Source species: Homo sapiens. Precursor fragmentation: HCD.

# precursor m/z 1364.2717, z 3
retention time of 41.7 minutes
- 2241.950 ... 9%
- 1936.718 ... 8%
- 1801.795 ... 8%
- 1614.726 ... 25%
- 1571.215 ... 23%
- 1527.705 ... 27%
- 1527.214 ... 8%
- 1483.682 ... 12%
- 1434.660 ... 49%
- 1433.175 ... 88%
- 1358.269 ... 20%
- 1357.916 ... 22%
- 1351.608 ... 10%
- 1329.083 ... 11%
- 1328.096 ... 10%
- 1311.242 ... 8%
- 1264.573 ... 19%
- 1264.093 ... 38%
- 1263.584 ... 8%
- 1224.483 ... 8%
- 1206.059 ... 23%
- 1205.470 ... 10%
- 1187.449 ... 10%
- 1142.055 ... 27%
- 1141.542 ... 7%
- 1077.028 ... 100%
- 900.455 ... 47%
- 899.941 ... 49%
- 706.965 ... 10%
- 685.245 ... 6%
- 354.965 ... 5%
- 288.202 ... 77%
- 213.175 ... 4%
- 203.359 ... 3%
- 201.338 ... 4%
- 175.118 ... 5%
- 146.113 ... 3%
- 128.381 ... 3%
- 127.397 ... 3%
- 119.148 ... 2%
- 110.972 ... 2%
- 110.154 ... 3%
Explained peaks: 175.118 [y1], 288.202 [y2], 899.941 [y16(2+)], 1077.028 [y19(2+)], 1141.542 [y20(2+)], 1206.059 [y21(2+)], 1263.584 [y22(2+)], 1328.096 [y23(2+)], 1433.175 [y25(2+)], 1483.682 [y26(2+)], 1527.214 [y27(2+)], 1358.269 [parent-H2O(3+)], 1527.705 [y27(2+) isotope]
Suggested sequence: (+42.01)-TGSGEDSSTSSSTPLEDEEPQEPNRLETGEAGEELDLR
Est. probability: 0.90
PTMs: acetylation on the N-terminus
Calculated monoisotopic mass: 4089.7894 Da
Precursor error: +0.9 ppm
Explained intensity: 53%
Bond coverage: 11 of 37
Protein match: Reticulon-2 (RTN2, O75298)
Position in protein: 154-191
Precursor neutral mass: 4089.793 Da